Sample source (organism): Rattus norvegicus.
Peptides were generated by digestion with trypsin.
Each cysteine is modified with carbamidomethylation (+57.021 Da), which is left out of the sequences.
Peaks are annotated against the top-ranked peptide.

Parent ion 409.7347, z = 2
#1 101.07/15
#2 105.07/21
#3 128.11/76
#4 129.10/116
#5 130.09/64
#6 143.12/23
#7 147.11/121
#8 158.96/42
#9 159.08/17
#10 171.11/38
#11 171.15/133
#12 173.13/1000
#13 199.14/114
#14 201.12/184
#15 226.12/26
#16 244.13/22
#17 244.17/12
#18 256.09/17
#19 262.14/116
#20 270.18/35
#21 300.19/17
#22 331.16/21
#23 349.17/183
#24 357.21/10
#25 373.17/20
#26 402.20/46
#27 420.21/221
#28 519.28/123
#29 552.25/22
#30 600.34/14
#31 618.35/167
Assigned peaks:
173.13: a2+
420.21: y4+
201.12: b2+
349.17: y3+
618.35: y6+
171.15: int. VV-CO
519.28: y5+
147.11: y1+
262.14: y2+
129.10: y1-H2O+
199.14: int. VV
130.09: y1-NH3+
402.20: y4-H2O+
171.11: int. VA
270.18: int. VVA
143.12: int. VA-CO
244.13: y2-H2O+
331.16: y3-H2O+
373.17: int. VASD
300.19: b3+
159.08: int. AS
600.34: y6-H2O+
357.21: y7-H2O++
Rank 1: SIVVASDK
Reliability: 99%
Share of listed intensity explained: 92%
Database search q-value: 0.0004
Measured neutral mass: 817.455 Da
Peptide ends: one end was not made by the enzyme
Order taken from the database: S1-I2